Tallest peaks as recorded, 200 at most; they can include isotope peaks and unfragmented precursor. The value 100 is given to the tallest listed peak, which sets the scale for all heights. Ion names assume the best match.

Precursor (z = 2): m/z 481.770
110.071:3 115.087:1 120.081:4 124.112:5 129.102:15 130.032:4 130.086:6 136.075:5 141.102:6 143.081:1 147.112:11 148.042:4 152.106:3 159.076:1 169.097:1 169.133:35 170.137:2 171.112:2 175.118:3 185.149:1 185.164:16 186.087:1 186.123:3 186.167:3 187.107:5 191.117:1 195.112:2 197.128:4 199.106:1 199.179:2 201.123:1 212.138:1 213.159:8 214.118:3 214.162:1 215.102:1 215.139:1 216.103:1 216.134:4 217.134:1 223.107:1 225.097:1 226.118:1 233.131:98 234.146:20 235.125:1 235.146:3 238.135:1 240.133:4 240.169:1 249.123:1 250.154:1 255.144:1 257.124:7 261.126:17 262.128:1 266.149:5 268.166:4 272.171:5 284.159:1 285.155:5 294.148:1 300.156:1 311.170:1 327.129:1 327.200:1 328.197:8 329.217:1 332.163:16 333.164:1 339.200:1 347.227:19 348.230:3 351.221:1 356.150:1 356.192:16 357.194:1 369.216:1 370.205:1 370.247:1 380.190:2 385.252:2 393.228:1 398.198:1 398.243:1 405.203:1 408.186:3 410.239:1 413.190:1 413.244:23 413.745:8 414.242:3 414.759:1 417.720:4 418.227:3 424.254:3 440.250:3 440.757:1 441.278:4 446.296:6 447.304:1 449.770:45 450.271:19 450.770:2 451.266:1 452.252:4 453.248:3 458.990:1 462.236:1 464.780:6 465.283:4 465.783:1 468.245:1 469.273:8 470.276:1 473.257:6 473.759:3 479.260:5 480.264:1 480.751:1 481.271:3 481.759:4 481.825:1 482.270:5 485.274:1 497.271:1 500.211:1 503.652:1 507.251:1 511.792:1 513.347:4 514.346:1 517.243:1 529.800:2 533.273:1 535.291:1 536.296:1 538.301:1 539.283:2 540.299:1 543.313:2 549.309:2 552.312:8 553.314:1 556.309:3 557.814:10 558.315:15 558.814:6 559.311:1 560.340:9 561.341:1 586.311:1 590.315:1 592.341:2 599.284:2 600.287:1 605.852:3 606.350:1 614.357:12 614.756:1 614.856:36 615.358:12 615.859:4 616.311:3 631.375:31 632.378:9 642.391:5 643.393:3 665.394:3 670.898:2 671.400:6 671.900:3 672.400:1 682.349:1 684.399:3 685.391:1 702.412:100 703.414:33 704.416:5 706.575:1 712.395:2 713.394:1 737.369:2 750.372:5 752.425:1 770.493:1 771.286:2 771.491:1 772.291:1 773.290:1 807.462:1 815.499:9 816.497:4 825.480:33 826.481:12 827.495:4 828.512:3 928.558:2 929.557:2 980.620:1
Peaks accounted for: y1 147.112, y2 234.146, y3 347.227, y4 446.296, y5 560.340, y6 631.375, y7 702.412, y8 815.499, b2 261.126, b3 332.163, b5 517.243, b6 616.311, y1-H2O 129.102, y1-NH3 130.086, y2-H2O 216.134, y3-H2O 329.217, y4-NH3²⁺ 215.139, y5-NH3 543.313, y7-H2O 684.399, y7-NH3 685.391, b2-CH4SO 197.128, b3-CH4SO 268.166, b4-CH4SO 339.200, b5-CH4SO 453.248, b5-NH3 500.211, b6-CH4SO 552.312, b6-NH3 599.284, b7-CH4SO 665.394, b8-CH4SO 752.425, a2 233.131, parent-CH4SO²⁺ 449.770, parent-NH3²⁺ 473.257, int AA-CO 115.087, int AA 143.081, int VL-CO 185.164, int AN 186.087, int NV-CO 186.123, int LS 201.123, int VL 213.159, int NV 214.118, int AAN 257.124, int ANV 285.155, int NVL 327.200, int AANV 356.192, int IAAN 370.205, int VL-CO 13C 186.167, int VL 13C 214.162, b2 13C 262.128, b3 13C 333.164, y3 13C 348.230, int AANV 13C 357.194, y4 13C 447.304, parent-CH4SO²⁺ 13C 450.271, parent-CH4SO²⁺ 13C2 450.770, parent-NH3²⁺ 13C 473.759, b6-CH4SO 13C 553.314, y5 13C 561.341, b6-NH3 13C 600.287, y6 13C 632.378, y7 13C 703.414, y7 13C2 704.416, y8 13C 816.497
Likeliest peptide: M(ox)IAANVLSK
Posterior probability: 99%
Molecular formula: C41H75N11O13S
Explained intensity: 56%
Cleavages seen: 8 of 8
Order taken from the database: none

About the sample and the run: Species: Homo sapiens. Ions fragmented via HCD.